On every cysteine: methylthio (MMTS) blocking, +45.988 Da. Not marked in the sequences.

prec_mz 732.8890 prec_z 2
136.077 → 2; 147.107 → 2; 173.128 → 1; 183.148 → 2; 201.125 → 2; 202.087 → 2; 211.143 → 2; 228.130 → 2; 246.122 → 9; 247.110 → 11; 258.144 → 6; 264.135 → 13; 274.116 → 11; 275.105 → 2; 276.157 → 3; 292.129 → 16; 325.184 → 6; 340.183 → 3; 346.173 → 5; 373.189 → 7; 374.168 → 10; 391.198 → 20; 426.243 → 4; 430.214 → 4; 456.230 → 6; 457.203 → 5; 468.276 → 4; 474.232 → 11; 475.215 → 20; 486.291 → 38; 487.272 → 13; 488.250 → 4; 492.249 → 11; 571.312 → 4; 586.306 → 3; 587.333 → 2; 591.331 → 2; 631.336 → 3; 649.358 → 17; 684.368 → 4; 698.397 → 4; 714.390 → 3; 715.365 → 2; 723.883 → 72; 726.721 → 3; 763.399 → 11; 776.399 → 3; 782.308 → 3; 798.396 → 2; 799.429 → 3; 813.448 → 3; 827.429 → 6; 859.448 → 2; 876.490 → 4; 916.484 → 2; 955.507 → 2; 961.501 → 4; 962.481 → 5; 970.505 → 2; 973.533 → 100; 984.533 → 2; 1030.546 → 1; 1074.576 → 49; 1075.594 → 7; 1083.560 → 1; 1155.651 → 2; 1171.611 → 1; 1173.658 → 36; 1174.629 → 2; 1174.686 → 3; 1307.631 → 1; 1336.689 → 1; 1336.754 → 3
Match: QYVTPLNYPLEK
Reliability: confident
Modified residues: none | Calculated mass: 1463.7660 Da | Precursor mass error: -1.8 ppm | Matched intensity: 84% | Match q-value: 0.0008 | Taxon: Trypanosoma brucei
Peak annotations:
m/z 136.077: immonium Y
m/z 173.128: internal VT-CO
m/z 183.148: internal PL-CO
m/z 201.125: internal VT
m/z 211.143: internal PL
m/z 258.144: y2-H2O
m/z 264.135: a2
m/z 274.116: b2-H2O
m/z 275.105: b2-NH3
m/z 276.157: y2
m/z 292.129: b2
m/z 325.184: internal PLN
m/z 340.183: internal PLE
m/z 373.189: b3-H2O
m/z 374.168: b3-NH3
m/z 391.198: b3
m/z 468.276: y4-H2O
m/z 474.232: b4-H2O
m/z 475.215: b4-NH3
m/z 486.291: y4
m/z 487.272: y8 2+
m/z 488.250: internal PLNY
m/z 492.249: b4
m/z 587.333: y10 2+
m/z 631.336: y5-H2O
m/z 649.358: y5
m/z 684.368: b6-H2O
m/z 698.397: internal PLNYPL
m/z 723.883: precursor-H2O 2+
m/z 763.399: y6
m/z 798.396: b7-H2O
m/z 859.448: y7-NH3
m/z 876.490: y7
m/z 955.507: y8-H2O
m/z 961.501: b8-H2O
m/z 962.481: b8-NH3
m/z 973.533: y8
m/z 1074.576: y9
m/z 1075.594: y9 isotope
m/z 1155.651: y10-H2O
m/z 1171.611: b10-H2O
m/z 1173.658: y10
m/z 1336.689: y11

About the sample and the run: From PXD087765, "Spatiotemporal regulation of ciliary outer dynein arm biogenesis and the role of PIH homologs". Organism of origin: Trypanosoma brucei. Recorded for this sample: genotype: PIH1D1 RNAi knockdown. Protease for the digest: trypsin. The measurements were made on TripleTOF 5600.